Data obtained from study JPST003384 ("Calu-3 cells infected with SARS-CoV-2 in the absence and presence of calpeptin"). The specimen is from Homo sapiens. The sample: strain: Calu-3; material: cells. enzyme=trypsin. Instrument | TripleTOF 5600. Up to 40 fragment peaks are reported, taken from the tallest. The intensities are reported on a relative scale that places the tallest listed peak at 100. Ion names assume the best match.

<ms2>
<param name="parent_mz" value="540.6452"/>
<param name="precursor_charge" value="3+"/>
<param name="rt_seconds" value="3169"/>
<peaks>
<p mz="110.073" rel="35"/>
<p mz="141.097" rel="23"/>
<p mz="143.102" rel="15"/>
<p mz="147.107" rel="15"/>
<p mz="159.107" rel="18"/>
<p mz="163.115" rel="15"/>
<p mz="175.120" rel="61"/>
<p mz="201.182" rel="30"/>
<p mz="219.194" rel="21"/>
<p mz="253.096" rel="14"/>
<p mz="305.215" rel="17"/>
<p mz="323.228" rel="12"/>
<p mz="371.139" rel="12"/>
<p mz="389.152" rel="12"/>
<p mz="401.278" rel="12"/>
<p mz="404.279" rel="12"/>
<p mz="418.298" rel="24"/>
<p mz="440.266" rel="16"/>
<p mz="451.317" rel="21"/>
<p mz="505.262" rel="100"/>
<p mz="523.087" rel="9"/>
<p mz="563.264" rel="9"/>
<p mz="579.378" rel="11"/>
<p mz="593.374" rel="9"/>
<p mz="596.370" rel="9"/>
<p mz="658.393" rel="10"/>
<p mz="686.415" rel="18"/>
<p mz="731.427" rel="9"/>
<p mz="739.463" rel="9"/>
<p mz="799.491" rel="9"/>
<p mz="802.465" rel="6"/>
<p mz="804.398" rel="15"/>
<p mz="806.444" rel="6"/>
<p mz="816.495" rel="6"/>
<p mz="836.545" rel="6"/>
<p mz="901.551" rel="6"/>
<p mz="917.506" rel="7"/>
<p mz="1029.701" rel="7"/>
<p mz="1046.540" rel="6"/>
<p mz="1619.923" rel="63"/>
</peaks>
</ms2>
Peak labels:
175.120,y1
305.215,cleaved tag
371.139,int. QME-H2O
389.152,int. QME
418.298,b1
563.264,y4
593.374,b7 2+
686.415,b3-NH3
799.491,b4-NH3
804.398,y6
917.506,y7
1046.540,y8
1619.923,precursor
Best candidate: (+304.21)-IRELLQQMER
Conf.: firm
Modified residues: an iTRAQ 8-plex tag on the N-terminus; Calculated monoisotopic mass: 1618.9132 Da; Error: +0.4 ppm; Intensity explained: 37%; Backbone bonds with an ion: 7 of 9; Protein match: Glutathione S-transferase LANCL1 (LANCL1, O43813); Residues whose order the peaks leave open: L5-Q6, M8-E9